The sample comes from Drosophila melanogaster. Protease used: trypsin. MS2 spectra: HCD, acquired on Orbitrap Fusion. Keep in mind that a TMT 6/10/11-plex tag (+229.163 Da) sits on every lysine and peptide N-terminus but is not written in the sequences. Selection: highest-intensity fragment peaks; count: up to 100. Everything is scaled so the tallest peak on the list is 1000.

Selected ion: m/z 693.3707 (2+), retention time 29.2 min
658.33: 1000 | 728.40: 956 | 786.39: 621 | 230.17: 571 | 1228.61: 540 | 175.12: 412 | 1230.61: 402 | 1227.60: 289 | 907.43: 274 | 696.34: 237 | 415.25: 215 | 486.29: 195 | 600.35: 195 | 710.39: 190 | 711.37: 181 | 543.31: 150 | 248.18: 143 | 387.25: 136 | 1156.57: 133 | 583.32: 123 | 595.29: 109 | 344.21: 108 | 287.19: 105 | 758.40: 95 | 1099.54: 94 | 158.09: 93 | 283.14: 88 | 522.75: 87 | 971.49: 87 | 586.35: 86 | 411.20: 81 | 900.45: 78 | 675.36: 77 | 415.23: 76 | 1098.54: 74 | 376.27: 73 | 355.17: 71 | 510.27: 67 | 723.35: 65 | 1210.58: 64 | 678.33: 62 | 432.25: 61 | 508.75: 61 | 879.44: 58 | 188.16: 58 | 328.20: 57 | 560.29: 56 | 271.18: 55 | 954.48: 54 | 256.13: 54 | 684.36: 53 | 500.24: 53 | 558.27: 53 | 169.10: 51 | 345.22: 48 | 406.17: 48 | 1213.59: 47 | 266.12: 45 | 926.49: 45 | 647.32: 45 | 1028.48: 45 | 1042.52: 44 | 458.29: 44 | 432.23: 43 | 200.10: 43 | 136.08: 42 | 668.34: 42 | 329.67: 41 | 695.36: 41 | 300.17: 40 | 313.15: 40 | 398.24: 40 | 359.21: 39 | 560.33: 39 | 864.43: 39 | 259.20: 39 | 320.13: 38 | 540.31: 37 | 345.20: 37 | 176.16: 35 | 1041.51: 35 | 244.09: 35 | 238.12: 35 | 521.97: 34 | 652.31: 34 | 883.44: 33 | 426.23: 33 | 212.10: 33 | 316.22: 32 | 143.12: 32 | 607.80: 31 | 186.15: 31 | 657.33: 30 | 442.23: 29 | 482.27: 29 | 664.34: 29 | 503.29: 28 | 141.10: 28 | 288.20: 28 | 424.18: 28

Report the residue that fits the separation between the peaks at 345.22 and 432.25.
Observed 87.03, residue mass 87.03, matched to serine (S).

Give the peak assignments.
y1 +R 175.12; y2 +L 288.20; y3 +G 345.22; y4 +S 432.25; y5 +A 503.29; y6 +P 600.35; y7 +Q 728.40; y9 +GD 900.45; y10 +A 971.49; y11 +A 1042.52; y12 +G 1099.54; b1 +G 287.19; b2 +G 344.21; b3 +A 415.25; b4 +A 486.29; b5 +G 543.31; b6 +D 658.33; b7 +Q 786.39; b8 +P 883.44; b9 +A 954.48; b10 +S 1041.51; b11 +G 1098.54; y1-NH3 158.09; y2-NH3 271.18; y3-NH3 328.20; y4-NH3 415.23; y6-NH3 583.32; y7-H2O 710.39; y7-NH3 711.37; a1 259.20; a2 316.22; a3 387.25; a4 458.29; a7 758.40; a9 926.49; prec-H2O²⁺ 684.36; internal-PA-CO 141.10; internal-PA 169.10; internal-GAA 200.10; internal-PAS-H2O 238.12; internal-DQ 244.09; internal-PAS 256.13; internal-PASG 313.15; internal-PASGL 426.23; whole tag 230.17

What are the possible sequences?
{"GGAAGDQPASGLR": "99%"}

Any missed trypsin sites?
Missed cleavages: none.

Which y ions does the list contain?
y1, y2, y3, y4, y5, y6, y7, y9, y10, y11 and y12.

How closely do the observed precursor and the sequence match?
The theoretical m/z is 693.3704, which gives an error of +0.5 ppm.

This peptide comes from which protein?
Uncharacterized protein, isoform B (EP(2)2054, A1Z9K0), residues 1064 to 1076; it is shared, with other genes numbering 2.